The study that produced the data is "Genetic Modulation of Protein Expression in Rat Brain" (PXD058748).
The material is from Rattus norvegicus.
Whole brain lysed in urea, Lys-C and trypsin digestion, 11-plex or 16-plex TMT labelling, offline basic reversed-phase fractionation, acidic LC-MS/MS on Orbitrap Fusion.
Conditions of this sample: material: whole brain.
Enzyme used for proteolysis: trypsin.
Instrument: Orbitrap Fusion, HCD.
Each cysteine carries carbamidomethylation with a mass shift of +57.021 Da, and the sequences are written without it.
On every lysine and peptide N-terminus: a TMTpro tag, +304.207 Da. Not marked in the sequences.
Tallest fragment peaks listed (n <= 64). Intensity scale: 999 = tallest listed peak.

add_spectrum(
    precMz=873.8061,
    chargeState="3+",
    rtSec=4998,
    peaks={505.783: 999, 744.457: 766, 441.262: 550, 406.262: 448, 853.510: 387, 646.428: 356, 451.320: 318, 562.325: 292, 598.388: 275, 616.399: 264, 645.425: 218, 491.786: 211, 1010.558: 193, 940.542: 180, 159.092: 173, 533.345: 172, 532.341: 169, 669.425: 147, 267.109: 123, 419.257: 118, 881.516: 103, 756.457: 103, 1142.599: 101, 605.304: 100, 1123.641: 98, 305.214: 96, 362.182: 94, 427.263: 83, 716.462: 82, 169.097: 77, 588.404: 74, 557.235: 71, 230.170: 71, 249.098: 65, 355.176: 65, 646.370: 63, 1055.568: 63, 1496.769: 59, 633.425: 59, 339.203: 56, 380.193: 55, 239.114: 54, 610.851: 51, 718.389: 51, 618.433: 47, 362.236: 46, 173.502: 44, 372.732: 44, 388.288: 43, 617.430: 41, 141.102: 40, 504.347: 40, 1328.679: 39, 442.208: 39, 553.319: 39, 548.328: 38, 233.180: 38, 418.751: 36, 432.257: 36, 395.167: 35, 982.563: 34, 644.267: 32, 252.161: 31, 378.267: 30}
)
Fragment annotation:
ion	m/z
y1	451.320
y2	598.388
y3	669.425
y4	756.457
y5	853.510
y5 2+	427.263
y6	940.542
y7	1055.568
y8	1142.599
y9	1328.679
y11	1496.769
b1	406.262
b3	616.399
b4	744.457
b5	881.516
b5 2+	441.262
b6	1010.558
b6 2+	505.783
b7	1123.641
b7 2+	562.325
b8 2+	610.851
b9 2+	646.370
b5-H2O 2+	432.257
b7-H2O 2+	553.319
a1	378.267
a3	588.404
a4	716.462
a6	982.563
int PA-CO	141.102
int PA	169.097
int HE-CO	239.114
int HE-H2O	249.098
int HE	267.109
int PLQ	339.203
int PAW	355.176
int HEL-H2O	362.182
int HEL	380.193
int QHE	395.167
int PAWS	442.208
int PAWSD	557.235
int PLQHE	605.304
int PAWSDS	644.267
int PLQHEL	718.389
imm. W	159.092
intact tag	305.214
Peptide: TPLQHELPAWSDSPSAFK (99%)
Molecular formula: C108[13C]14H185N25[15N]4O34
Error: -1.0 ppm
Explained intensity: 80%
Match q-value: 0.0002
Order not fixed by the main ion series: P2-L3